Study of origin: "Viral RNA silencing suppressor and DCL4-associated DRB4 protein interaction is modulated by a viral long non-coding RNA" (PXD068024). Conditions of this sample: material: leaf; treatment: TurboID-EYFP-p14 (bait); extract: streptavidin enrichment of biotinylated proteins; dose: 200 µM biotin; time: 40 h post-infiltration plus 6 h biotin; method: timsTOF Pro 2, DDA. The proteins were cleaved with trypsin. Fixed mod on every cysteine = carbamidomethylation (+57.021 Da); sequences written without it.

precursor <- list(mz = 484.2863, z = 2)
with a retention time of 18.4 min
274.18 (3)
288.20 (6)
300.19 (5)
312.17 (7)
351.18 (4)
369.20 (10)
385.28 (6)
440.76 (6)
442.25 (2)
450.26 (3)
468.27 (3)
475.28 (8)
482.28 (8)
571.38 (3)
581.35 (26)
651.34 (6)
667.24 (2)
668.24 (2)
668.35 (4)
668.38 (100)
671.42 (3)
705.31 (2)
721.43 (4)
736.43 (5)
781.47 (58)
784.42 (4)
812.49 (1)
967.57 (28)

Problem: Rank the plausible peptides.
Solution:
1. SVISVLGHR | near certain, 99%

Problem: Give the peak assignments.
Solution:
668.38: y6
781.47: y7
967.57: precursor
581.35: y5
369.20: y3
475.28: precursor-18^2
482.28: y4
312.17: y2
651.34: y6-17
440.76: y8^2
300.19: b3
468.27: b5-18

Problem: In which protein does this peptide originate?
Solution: Annexin (LOC104221734, A0A1U7W925, Nicotiana sylvestris), residues 47 to 55 (other genes whose proteins hold it: 5).

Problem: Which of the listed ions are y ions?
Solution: y2, y3, y4, y5, y6, y7 and y8.

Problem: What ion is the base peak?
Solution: The annotation at m/z 668.38 is y6, which stands for the last 6 residues (SVLGHR), charge 1+.

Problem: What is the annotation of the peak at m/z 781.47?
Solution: m/z: 781.47 | Ion: y7 | Description: the last 7 residues (ISVLGHR), charge 1+